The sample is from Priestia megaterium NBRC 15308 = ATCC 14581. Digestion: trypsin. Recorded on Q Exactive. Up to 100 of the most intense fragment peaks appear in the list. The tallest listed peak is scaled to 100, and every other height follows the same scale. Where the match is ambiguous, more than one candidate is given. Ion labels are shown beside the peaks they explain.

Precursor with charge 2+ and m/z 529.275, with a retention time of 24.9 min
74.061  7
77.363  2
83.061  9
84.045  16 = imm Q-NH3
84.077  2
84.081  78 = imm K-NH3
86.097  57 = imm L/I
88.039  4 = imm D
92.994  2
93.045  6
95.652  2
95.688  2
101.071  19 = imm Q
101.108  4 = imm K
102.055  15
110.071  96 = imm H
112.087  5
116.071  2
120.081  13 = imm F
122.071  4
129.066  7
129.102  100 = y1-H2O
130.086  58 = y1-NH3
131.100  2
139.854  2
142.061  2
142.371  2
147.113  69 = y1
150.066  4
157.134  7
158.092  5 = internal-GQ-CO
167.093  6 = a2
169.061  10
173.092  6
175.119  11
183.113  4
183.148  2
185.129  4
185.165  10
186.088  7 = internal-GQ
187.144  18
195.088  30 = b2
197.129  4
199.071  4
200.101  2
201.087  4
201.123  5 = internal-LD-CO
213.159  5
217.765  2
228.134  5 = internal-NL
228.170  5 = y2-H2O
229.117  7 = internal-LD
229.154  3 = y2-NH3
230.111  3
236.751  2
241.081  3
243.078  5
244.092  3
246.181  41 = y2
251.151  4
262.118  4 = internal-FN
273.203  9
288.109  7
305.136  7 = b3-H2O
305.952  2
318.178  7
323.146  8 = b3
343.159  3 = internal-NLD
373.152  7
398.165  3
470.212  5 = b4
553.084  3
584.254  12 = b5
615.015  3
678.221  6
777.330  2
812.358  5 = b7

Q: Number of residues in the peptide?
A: The peptide has 9 residues.

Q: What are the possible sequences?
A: HGQFNLDVK
Probability correct: 99%

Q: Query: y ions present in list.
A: y1 and y2.

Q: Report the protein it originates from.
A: Imidazoleglycerol-phosphate dehydratase (hisB, A0A0B6AHA0), residues 46 to 54.

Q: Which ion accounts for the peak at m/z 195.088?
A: For m/z 195.088, the assignment is b2: the first 2 residues (HG), charge 1+.